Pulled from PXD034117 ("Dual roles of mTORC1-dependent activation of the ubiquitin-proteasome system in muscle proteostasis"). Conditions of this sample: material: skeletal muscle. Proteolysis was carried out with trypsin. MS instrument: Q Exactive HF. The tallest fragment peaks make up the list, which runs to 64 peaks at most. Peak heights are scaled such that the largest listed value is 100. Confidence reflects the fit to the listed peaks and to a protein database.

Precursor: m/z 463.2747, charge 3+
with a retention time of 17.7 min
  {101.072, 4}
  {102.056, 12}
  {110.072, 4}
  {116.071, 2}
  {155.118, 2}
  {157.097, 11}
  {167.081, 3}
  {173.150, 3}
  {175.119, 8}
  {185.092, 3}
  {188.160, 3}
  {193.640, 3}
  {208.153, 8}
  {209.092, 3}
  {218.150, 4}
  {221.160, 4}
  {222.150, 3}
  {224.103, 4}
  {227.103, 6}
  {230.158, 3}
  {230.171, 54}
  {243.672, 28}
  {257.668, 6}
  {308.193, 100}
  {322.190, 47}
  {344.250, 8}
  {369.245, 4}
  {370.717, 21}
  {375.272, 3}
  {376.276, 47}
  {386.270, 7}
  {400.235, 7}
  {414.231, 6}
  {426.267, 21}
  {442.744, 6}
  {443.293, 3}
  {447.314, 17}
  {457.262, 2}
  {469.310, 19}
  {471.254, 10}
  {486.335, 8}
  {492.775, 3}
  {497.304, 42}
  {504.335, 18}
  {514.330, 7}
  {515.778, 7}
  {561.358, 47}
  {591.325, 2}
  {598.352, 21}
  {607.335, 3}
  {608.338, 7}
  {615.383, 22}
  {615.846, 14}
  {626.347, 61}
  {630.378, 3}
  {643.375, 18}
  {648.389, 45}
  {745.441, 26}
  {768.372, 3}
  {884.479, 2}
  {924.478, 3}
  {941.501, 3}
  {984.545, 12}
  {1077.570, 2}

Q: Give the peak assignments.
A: 376.276 is y1 +K(tmt) | 447.314 is y2 +A | 504.335 is y3 +G | 561.358 is y4 +G | 648.389 is y5 +S | 745.441 is y6 +P | 386.270 is b1 +(tmt)-R | 193.640 is b1++ | 443.293 is b2 +G | 222.150 is b2++ | 514.330 is b3 +A | 257.668 is b3++ | 643.375 is b4 +E | 322.190 is b4++ | 370.717 is b5++ +P | 414.231 is b6++ +S | 884.479 is b7 +G | 442.744 is b7++ | 941.501 is b8 +G | 471.254 is b8++ | 630.378 is y5-H2O | 426.267 is b2-NH3 | 497.304 is b3-NH3 | 626.347 is b4-NH3 | 924.478 is b8-NH3 | 486.335 is a3 | 157.097 is internal-PS-CO | 167.081 is internal-PS-H2O | 185.092 is internal-PS | 209.092 is internal-EP-H2O | 227.103 is internal-EP | 102.056 is imm. E | 230.171 is whole tag

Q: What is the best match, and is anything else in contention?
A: (tmt)-RGAEPSGGAK(tmt)
Assignment confidence: 99%
Competing matches: nothing close

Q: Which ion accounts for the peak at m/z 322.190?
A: The peak at m/z 322.190 belongs to b4++, i.e. the first 4 residues (RGAE), charge 2+.

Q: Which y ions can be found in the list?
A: y1, y2, y3, y4, y5 and y6.

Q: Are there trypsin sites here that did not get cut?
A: 1 missed: after R1.

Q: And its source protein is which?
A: Trimeric intracellular cation channel type B (Tmem38b, Q9DAV9), residues 276 to 285.